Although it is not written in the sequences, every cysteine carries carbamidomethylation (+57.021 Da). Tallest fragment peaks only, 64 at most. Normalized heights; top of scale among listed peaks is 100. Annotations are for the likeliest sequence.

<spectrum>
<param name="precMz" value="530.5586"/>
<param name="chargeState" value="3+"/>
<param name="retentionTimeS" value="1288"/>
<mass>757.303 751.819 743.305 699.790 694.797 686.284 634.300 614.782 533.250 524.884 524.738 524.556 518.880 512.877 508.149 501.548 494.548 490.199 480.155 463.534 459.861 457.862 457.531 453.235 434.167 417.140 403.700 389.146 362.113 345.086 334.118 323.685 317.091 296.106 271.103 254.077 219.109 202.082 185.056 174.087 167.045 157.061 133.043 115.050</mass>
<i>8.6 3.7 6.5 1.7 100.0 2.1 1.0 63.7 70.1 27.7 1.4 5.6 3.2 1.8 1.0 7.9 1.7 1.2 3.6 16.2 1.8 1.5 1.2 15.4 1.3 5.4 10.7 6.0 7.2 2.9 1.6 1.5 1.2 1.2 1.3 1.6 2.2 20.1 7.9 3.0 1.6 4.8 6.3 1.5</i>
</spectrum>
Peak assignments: 323.69 -> y5++, 403.70 -> y6++, 453.24 -> y7++, 533.25 -> y8++, 614.78 -> y9++, 694.80 -> y10++, 463.53 -> y10+++, 751.82 -> y11++, 501.55 -> y11+++, 202.08 -> b2, 362.11 -> b3, 524.74 -> y8-NH3++, 686.28 -> y10-NH3++, 743.31 -> y11-NH3++, 185.06 -> b2-NH3, 345.09 -> b3-NH3, 508.15 -> b4-NH3, 174.09 -> a2, 334.12 -> a3, 524.56 -> precursor-H2O+++, 524.88 -> precursor-NH3+++, 389.15 -> internal-CVE, 133.04 -> imm(C(cam))
Suggested sequence: SNCYCVCVERSR, 99%
Modifications: only the fixed ones
Chemical formula: C61H100N22O22S3
Theoretical neutral mass: 1588.6545 Da
Precursor mass error: -0.3 ppm
Share of listed intensity explained: 89%
Measured neutral mass: 1588.654 Da
Residues whose order the peaks leave open: V8-R12

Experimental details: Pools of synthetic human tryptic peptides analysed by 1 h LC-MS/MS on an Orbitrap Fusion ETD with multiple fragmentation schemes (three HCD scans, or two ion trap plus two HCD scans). Sample conditions: run type: standard. Fragmentation | HCD. Origin: chemical peptide synthesis.